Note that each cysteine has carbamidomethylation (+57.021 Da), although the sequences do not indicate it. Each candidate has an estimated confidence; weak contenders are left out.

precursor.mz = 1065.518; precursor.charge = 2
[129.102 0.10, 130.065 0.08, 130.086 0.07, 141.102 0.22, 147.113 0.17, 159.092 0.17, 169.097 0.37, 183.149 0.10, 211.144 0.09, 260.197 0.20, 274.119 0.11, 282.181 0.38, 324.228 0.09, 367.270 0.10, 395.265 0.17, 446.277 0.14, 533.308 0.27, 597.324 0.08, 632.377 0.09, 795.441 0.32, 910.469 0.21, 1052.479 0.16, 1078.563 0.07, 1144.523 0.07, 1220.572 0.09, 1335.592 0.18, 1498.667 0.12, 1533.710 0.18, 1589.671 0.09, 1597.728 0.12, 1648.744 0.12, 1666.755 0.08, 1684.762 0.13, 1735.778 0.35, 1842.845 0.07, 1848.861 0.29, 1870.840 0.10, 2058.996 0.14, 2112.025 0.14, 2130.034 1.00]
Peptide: PFKCENCGKGFADSSALIK isolated at M+1 (35%); or APLASFN(deam)HSSALYSNLSGHR (10%); or SLTEYNSTM(ox)ERVESQVLK (10%); or APLASFNHSSALYSN(deam)LSGHR (5%)
Precursor neutral mass: 2129.021 Da (M+1 peak)
Fragment assignments (first sequence): 147.113 [y(1)], 260.197 [y(2)], 597.324 [y(12)++], 129.102 [y(1)-H2O], 130.086 [y(1)-NH3]

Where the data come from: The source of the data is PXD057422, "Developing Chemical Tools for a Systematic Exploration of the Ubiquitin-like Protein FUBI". Sample source (organism): Homo sapiens. HEK293T lysates incubated with biotin/rhodamine FUBI probes or controls, neutravidin bead pulldown, short SDS-PAGE, in-gel reduction, alkylation and tryptic digestion; LC-MS/MS on Orbitrap Exploris 480, label-free. Sample details: strain: HEK293T; material: cell lysate pulldown; extract: neutravidin affinity pulldown. Proteolysis was carried out with trypsin. Data acquired on Orbitrap Exploris 480. Fragments with a clear isotope pattern were recalculated as singly charged ions.